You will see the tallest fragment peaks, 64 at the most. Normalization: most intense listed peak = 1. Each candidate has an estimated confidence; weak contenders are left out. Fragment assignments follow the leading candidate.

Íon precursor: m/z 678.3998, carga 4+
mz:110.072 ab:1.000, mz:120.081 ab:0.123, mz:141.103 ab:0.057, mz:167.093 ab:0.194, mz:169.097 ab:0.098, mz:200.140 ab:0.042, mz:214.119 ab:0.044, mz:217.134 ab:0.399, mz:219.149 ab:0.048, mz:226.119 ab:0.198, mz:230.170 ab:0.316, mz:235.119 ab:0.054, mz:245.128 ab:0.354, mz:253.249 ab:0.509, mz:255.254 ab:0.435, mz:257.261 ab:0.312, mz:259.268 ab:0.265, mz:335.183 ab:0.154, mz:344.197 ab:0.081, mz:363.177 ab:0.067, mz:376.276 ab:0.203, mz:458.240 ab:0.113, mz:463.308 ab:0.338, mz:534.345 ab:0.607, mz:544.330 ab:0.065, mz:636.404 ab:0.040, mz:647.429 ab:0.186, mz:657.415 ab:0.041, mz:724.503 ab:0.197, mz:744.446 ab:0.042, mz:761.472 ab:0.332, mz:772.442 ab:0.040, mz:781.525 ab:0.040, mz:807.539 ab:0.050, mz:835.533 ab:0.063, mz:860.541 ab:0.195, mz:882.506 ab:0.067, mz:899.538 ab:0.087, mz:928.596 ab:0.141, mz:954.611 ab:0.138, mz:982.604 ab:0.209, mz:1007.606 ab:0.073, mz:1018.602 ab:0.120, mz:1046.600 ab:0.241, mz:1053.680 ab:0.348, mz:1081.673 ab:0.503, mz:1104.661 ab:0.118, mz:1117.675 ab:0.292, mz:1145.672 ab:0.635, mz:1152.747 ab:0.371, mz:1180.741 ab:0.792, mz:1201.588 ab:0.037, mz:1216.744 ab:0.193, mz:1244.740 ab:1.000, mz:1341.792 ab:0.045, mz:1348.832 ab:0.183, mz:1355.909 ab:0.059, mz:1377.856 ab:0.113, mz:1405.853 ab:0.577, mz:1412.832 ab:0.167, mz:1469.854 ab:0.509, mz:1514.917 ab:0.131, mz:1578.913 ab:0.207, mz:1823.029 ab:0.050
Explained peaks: y1 (376.28), y2 (463.31), y3 (534.35), y4 (647.43), y5 (761.47), y6 (860.54), y7 (1007.61), y8 (1104.66), b6 (899.54), b7 (1046.60), b8 (1145.67), b9 (1244.74), b10 (1341.79), b11 (1412.83), b12 (1469.85), y5-NH3 (744.45), b4-NH3 (636.40), b6-CH4SO (835.53), b6-NH3 (882.51), b7-CH4SO (982.60), b8-CH4SO (1081.67), b9-CH4SO (1180.74), b11-CH4SO (1348.83), b12-CH4SO (1405.85), a7 (1018.60), a8 (1117.68), a9 (1216.74), int. PA-CO (141.10), int. PA (169.10), int. VN (214.12), int. PF-CO (217.13), int. PAG (226.12), int. HP (235.12), int. PF (245.13), int. PFV (344.20), int. PAGH (363.18), int. PFVN (458.24), imm. H (110.07), imm. F (120.08), whole tag (230.17)
Top hit: [+229.1629]-LRPGVM[+15.9949]FVVPAGHPFVNIASK[+229.1629] (high, 99%)
Chemical formula: C121[13C]8H206N30[15N]2O29S | Mass error: +5.3 ppm | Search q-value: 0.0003 | Organism: Pisum sativum | Precursor neutral mass: 2709.570 Da | Residues whose order the peaks leave open: L1-M6

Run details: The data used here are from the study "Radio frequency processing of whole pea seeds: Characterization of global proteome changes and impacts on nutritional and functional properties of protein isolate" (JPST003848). The sample originates from Lathyrus oleraceus subsp. oleraceus. Conditions of this sample: material: seed protein isolate. Proteolysis: trypsin. Mass spectrometer: Q Exactive.